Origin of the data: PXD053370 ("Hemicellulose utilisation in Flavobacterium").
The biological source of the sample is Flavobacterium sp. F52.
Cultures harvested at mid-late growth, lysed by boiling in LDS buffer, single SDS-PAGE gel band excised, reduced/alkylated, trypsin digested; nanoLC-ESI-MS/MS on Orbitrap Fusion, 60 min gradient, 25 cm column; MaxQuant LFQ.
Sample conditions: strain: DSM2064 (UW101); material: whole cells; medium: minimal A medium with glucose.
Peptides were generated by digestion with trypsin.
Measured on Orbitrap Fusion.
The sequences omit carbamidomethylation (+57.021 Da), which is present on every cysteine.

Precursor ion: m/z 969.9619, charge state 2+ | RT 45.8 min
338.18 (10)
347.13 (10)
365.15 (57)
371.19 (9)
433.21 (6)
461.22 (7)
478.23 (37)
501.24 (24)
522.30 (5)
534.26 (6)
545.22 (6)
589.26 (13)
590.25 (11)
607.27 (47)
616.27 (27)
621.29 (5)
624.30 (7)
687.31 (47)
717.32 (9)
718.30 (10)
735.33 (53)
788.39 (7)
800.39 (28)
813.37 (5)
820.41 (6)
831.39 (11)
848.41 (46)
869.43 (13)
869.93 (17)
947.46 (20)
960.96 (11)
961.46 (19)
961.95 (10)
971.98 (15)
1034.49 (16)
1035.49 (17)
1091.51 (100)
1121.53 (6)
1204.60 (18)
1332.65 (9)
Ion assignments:
y2 338.18
b3-H2O 347.13
b3 365.15
int LEQ 371.19
b4 478.23
y3 501.24
int YLEQ 534.26
b5-H2O 589.26
b5 607.27
y4 616.27
y5 687.31
b6-H2O 717.32
b6-NH3 718.30
b6 735.33
y6 800.39
a7 820.41
b7-NH3 831.39
b7 848.41
y14^2+ 869.43
y14^2+ M+1 869.93
y7 947.46
precursor-H2O^2+ 960.96
precursor-NH3^2+ 961.46
y8 1034.49
y8 M+1 1035.49
y9 1091.51
b10-H2O 1121.53
y10 1204.60
y11 1332.65
Putative peptide: NSYLEQLGSFLADYYR (99%)
Monoisotopic mass: 1937.9159 Da
Share of listed intensity explained: 89%
Bond coverage: 13 of 15
Precursor neutral mass: 1937.909 Da